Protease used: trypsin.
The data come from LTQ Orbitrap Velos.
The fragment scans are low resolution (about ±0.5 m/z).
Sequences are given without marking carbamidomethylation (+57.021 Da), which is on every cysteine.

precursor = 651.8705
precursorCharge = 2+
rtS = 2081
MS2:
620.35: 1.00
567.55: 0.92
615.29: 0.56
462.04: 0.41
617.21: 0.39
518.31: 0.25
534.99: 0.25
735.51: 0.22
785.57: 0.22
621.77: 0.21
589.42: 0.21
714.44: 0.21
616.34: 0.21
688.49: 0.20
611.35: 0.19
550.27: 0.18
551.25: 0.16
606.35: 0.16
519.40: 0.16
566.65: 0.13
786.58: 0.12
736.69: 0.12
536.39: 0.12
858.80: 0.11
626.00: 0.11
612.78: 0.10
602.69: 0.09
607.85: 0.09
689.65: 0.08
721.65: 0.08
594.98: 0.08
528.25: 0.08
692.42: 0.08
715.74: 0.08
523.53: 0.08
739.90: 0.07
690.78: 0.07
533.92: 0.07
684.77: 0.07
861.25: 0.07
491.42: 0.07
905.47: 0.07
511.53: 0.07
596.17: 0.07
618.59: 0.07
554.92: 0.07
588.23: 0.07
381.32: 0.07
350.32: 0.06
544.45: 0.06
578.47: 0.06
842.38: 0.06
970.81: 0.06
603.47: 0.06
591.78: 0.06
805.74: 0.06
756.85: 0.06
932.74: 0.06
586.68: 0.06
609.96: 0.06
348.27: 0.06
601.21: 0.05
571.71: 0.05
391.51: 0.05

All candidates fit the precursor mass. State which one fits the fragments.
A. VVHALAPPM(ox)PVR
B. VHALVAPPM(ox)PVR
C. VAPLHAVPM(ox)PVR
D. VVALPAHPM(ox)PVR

The answer is VAPLHAVPM(ox)PVR, option C. b and y ions with a match: 7 for A, 8 for B, 11 for C and 7 for D.

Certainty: 0.98
Peaks accounted for:
- b(4), 381.32
- y(8) 2+, 462.04
- y(4) or b(5), 518.31
- b(6), 589.42
- y(11) 2+, 602.69
- y(5), 615.29
- y(5) 13C, 616.34
- b(7), 688.49
- b(7) 13C, 689.65
- y(6), 714.44
- y(7) or b(8), 785.57
- y(8)-NH3, 905.47